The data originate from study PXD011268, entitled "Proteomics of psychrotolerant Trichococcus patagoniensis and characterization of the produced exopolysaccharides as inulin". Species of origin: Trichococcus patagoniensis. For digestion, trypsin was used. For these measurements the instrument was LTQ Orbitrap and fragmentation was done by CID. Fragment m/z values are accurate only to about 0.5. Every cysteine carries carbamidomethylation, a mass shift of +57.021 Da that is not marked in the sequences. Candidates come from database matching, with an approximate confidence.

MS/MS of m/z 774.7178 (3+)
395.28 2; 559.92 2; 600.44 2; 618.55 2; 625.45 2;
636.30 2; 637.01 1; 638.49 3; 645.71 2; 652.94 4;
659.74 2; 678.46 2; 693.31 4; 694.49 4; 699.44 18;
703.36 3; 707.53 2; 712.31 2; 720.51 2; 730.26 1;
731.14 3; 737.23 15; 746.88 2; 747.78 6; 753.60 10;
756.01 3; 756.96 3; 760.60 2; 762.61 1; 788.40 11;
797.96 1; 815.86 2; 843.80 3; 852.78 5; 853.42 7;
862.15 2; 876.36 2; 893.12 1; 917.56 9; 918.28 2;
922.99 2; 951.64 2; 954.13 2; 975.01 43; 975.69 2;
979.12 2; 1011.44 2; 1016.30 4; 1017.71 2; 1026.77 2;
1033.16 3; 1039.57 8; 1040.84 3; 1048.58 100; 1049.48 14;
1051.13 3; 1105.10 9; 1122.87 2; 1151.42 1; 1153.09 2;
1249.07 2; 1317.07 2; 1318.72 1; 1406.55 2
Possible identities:
  ILM[Oxidation]DEEGLTWDQAWEITKK [0.90]
Mods: oxidation on M3
Bond coverage: 6 of 18
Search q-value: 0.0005
Protein: Alpha-1,4 glucan phosphorylase (C8U37_105122, A0A2T5IN29)
Protein's organism: Trichococcus patagoniensis
Measured neutral mass: 2321.132 Da
Fragment annotation: y10++ at 652.94, y11++ at 703.36, y13++ at 788.40, y16++ at 975.01, y17++ at 1048.58, y17+++ at 699.44, y18++ at 1105.10, y18+++ at 737.23, y11-H2O++ at 694.49, y17-H2O++ at 1039.57